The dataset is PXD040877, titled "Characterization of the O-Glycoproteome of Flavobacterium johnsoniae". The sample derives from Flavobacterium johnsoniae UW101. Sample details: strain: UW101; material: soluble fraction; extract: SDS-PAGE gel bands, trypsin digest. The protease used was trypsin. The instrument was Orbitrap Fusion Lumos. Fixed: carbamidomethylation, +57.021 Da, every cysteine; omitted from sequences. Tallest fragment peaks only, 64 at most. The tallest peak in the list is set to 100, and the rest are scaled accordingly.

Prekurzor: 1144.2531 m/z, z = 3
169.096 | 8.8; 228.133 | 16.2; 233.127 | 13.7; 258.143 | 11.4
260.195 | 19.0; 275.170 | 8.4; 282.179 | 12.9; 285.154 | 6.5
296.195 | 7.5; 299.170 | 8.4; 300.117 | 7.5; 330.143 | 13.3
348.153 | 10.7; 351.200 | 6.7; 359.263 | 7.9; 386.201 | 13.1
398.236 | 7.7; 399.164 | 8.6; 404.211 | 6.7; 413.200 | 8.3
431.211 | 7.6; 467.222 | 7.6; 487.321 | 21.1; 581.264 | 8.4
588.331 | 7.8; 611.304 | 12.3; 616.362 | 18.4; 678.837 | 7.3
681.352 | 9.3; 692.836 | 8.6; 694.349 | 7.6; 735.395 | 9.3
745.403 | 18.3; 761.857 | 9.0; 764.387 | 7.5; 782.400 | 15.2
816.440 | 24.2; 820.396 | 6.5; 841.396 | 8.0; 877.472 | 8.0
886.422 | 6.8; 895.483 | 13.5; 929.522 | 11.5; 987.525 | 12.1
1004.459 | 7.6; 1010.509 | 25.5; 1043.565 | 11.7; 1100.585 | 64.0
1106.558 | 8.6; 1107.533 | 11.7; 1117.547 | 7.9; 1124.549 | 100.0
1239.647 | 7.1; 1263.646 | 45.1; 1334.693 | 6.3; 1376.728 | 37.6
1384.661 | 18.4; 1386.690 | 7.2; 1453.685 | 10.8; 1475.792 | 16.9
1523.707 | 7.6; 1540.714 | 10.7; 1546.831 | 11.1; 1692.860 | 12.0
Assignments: internal NL = 228.133, y2 = 260.195, internal GNL = 285.154, internal NLA = 299.170, b3-H2O = 300.117, internal PYS-H2O = 330.143, internal PYS = 348.153, y3 = 359.263, b4-H2O = 413.200, b4 = 431.211, internal HTID = 467.222, y5 = 487.321, b11^2+ = 611.304, y6 = 616.362, b6 = 681.352, b12^2+ = 692.836, y7 = 745.403, b7-H2O = 764.387, b7 = 782.400, y8 = 816.440, b15-H2O^2+ = 820.396, b8-H2O = 877.472, b17^2+ = 886.422, b8 = 895.483, y9 = 929.522, b9 = 1010.509, y10 = 1043.565, y11 = 1100.585, b10-NH3 = 1107.533, b10 = 1124.549, y12 = 1263.646, y13 = 1376.728, b12 = 1384.661, b13-H2O = 1453.685, y14 = 1475.792, b14-H2O = 1540.714, y15 = 1546.831
Best candidate: DTTIIHTIDNPYSSVGGLAVLYGNLAEEGAVIK - 99%
PTMs: none | Formula: C153H244N38O51 | Theoretical neutral mass: 3429.7668 Da | Bond coverage: 22 of 32 | Protein match: Dihydroxy-acid dehydratase (ilvD, A5FEX8) | Observed mass: 3429.737 Da | Residues the ladder does not order: D1-I4, I5-H6, S13-G17, G29-A30, I32-K33